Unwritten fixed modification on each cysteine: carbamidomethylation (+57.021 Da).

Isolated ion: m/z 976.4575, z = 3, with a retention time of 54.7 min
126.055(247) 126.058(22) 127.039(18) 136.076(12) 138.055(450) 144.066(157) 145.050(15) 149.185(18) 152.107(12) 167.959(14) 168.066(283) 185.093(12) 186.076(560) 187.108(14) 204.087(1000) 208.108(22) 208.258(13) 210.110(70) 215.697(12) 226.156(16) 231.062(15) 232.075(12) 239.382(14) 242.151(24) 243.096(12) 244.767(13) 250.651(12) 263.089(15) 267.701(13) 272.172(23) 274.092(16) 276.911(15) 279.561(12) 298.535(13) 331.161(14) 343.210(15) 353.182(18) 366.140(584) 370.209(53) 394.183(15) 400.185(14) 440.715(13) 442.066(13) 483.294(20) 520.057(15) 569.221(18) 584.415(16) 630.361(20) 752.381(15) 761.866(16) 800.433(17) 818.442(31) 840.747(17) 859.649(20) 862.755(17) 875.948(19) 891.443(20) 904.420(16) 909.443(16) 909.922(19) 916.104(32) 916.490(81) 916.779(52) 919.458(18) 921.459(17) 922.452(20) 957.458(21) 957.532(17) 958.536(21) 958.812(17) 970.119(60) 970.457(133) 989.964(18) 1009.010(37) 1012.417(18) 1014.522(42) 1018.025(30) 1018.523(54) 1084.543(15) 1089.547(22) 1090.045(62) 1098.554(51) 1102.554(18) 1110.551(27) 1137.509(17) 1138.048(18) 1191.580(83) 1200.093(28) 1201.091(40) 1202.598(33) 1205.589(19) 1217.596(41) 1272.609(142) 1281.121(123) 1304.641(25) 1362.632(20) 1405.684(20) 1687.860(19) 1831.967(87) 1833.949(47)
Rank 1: IQQLFTSPESSVTAAPR plus O-linked sugar of composition HexNAc3Hex3 (+1095.397 Da), site not determined
ID confidence: highly likely
Competing matches: nothing close
Peak labels: 138.055 (HexNAc fragment) | 144.066 (HexNAc fragment) | 168.066 (HexNAc-2H2O) | 185.093 (internal SP) | 186.076 (HexNAc-H2O) | 187.108 (internal SV) | 204.087 (HexNAc) | 242.151 (b(2)) | 272.172 (y(2)) | 343.210 (y(3)) | 353.182 (b(3)-NH3) | 366.140 (HexHexNAc) | 370.209 (b(3)) | 483.294 (b(4)) | 630.361 (b(5)) | 800.433 (b(7)-H2O) | 818.442 (b(7)) | 916.490 (Y0++) | 1014.522 (y(10)) | 1018.025 (Y1++) | 1018.523 (Y1++ 13C) | 1202.598 (y(12)) | 1831.967 (Y0)

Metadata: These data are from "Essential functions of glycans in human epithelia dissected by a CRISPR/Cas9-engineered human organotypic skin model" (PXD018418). Derived from Homo sapiens. Human N/TERT-1 keratinocytes, used to build CRISPR/Cas9-engineered organotypic skin tissues, were profiled for O-GalNAc glycoproteome. Digests were desialylated, enriched by Jacalin lectin weak affinity chromatography and fractionated at high pH before ETD/HCD analysis. Sample details: run type: fraction series; strain: N/TERT-1 keratinocytes; material: cells; medium: Keratinocyte Serum-free Medium; extract: Jacalin LWAC O-GalNAc glycopeptide enrichment after neuraminidase; fraction: high pH fraction 3. Proteolysis: trypsin. The mass spectrometer was Orbitrap Fusion Lumos.